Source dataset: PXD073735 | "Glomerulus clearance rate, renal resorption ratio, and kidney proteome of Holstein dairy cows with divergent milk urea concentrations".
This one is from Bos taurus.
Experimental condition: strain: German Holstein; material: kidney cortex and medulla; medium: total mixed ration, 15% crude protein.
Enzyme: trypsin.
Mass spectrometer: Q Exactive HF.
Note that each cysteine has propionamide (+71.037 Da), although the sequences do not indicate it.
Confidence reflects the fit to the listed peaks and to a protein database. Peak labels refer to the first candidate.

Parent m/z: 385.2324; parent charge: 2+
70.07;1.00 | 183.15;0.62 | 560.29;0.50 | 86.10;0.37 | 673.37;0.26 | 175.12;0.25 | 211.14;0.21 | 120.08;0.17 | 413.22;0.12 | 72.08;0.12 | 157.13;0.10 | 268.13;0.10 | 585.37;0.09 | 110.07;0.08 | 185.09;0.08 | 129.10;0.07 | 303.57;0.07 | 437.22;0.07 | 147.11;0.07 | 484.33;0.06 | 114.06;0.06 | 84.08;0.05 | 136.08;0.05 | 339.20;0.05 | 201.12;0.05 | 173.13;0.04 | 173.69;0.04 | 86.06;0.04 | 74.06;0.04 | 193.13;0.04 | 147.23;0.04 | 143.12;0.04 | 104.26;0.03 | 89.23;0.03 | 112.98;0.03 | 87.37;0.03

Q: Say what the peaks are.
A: 70.07 imm. P, 183.15 int(PL-CO), 86.10 imm. L/I, 175.12 y1, 211.14 int(PL), 72.08 imm. V, 268.13 b3-H2O, 585.37 y5, 185.09 b2, 484.33 y4, 114.06 b1, 201.12 int(TV), 173.13 int(TV-CO), 86.06 a1, 74.06 imm. T

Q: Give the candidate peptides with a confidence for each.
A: {"[+42.0106]-AATVPLR": 0.95}